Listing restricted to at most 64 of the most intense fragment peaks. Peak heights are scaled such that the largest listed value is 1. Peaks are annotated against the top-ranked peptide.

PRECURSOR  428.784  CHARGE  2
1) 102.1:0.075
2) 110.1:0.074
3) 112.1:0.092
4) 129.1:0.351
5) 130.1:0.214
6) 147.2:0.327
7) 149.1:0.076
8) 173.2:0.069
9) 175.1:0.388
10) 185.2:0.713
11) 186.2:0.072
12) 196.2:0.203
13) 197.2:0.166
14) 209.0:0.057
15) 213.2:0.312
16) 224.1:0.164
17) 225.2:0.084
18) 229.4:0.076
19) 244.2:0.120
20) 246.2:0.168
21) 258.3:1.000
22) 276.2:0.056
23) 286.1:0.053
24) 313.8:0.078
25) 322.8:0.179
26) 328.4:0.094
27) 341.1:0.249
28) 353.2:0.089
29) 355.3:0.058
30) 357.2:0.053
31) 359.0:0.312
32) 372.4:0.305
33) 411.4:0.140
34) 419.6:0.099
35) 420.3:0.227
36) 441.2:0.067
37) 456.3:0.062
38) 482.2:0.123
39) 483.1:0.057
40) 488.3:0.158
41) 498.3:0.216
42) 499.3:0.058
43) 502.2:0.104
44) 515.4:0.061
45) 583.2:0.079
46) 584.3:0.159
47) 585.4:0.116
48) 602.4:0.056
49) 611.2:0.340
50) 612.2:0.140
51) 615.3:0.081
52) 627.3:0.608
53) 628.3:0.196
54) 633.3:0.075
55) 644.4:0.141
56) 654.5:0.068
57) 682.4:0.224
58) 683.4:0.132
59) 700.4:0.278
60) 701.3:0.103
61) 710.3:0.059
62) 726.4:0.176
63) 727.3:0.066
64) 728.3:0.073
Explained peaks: y1 +K 147.2; y2 +V 246.2; y3 +L 359.0; y4 +R 515.4; y4(2+) 258.3; b4 498.3; b5 +L 611.2; b6 +V 710.3; y1-H2O 129.1; prec-H2O(2+) 419.6; b4 13C 499.3; b5 13C 612.2
Best hit: DLIRLVK, 0.60; alternatively VLRELVK, 0.20
Observed mass: 855.553 Da

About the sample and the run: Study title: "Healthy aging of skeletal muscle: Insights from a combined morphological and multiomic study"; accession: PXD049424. The biological material was derived from Homo sapiens. Label-free proteomic profiling of healthy human skeletal muscle biopsies from two groups, to describe molecular differences in muscle under physiological conditions. The proteomes of the two groups were compared as part of a combined morphological, transcriptomic and proteomic study. Conditions of this sample: material: skeletal muscle biopsy; clinical group: healthy (no neuromuscular disorder); extract: whole tissue protein lysate, tryptic digest. enzyme=trypsin. MS2 spectra: HCD, acquired on Orbitrap Fusion Lumos. Fragment m/z values are accurate only to about 0.5.